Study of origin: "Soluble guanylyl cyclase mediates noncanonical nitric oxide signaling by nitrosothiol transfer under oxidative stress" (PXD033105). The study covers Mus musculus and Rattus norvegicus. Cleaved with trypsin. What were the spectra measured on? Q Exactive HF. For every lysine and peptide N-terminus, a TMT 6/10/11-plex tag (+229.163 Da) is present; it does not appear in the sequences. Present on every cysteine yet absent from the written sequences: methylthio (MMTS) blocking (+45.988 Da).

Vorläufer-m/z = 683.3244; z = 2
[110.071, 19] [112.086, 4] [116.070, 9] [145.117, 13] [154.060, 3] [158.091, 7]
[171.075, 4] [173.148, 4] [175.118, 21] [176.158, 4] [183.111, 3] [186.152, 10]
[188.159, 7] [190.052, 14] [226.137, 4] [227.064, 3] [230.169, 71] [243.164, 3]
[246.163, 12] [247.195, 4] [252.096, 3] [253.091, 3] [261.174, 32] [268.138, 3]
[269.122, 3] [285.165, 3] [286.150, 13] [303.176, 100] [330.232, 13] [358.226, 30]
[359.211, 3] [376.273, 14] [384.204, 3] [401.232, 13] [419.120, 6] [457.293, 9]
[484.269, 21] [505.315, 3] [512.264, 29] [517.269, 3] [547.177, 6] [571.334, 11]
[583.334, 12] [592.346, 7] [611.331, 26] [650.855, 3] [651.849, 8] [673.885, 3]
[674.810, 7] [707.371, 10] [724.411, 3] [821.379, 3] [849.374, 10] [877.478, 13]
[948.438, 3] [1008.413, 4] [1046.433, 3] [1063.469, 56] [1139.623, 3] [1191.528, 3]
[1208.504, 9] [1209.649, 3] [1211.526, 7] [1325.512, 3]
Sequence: QVNCEVDQR
Estimated confidence: confident, 99%
Error: -2.7 ppm
Share of listed intensity explained: 51%
Bond coverage: 7 of 8
Residues whose order the peaks leave open: C4-E5
Marked peaks:
- y1, 175.118
- y2, 303.176
- y4, 517.269
- y8, 1008.413
- b1, 358.226
- b2, 457.293
- b3, 571.334
- b5, 849.374
- b6, 948.438
- b7, 1063.469
- b8, 1191.528
- y1-NH3, 158.091
- y2-H2O, 285.165
- y2-NH3, 286.150
- b7-NH3, 1046.433
- a1, 330.232
- a5, 821.379
- parent-NH3++, 674.810
- imm R-NH3, 112.086
- tag ion, 230.169